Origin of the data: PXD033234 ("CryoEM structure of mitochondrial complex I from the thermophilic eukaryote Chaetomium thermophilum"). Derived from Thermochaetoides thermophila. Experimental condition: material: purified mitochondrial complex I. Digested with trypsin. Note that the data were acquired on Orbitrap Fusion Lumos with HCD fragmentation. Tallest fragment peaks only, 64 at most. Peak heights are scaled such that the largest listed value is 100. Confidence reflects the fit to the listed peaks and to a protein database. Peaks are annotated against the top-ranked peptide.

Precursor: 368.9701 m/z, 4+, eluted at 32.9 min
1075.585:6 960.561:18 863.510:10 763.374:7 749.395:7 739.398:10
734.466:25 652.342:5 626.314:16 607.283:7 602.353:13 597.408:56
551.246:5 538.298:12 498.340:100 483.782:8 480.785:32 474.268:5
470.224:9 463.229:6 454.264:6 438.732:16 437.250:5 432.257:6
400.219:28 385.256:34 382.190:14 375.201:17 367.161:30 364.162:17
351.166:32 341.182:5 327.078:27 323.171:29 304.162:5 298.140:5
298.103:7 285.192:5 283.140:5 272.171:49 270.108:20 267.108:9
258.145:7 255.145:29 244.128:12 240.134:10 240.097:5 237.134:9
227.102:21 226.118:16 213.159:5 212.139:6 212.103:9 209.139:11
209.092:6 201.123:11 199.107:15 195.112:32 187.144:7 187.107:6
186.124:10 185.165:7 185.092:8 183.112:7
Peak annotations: 272.171 -> y2+, 385.256 -> y3+, 498.340 -> y4+, 597.408 -> y5+, 734.466 -> y6+, 863.510 -> y7+, 432.257 -> y7++, 960.561 -> y8+, 480.785 -> y8++, 1075.585 -> y9+, 538.298 -> y9++, 739.398 -> b7+, 438.732 -> b8++, 255.145 -> y2-NH3+, 185.165 -> internal VL-CO, 199.107 -> internal PE-CO, 209.092 -> internal PE-H2O, 209.139 -> internal HV-CO, 213.159 -> internal VL, 227.102 -> internal PE, 237.134 -> internal HV, 244.128 -> internal KD, 267.108 -> internal EH, 285.192 -> internal GVK, 341.182 -> internal KDP, 364.162 -> internal PEH, 400.219 -> internal GVKD, 463.229 -> internal PEHV, 470.224 -> internal KDPE
Call: IGVKDPEHVLLPR
P(correct): 99%
Other possibilities: -
Modifications: none | Elemental formula: C67H113N19O18 | Calculated monoisotopic mass: 1471.8511 Da | Precursor error: +0.1 ppm | Intensity explained: 58% | Backbone bonds with an ion: 8 of 12 | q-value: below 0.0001 | Protein match: Acyltransferase-like protein (CTHT_0068560, G0SH37) | Organism: Chaetomium thermophilum | Precursor neutral mass: 1471.851 Da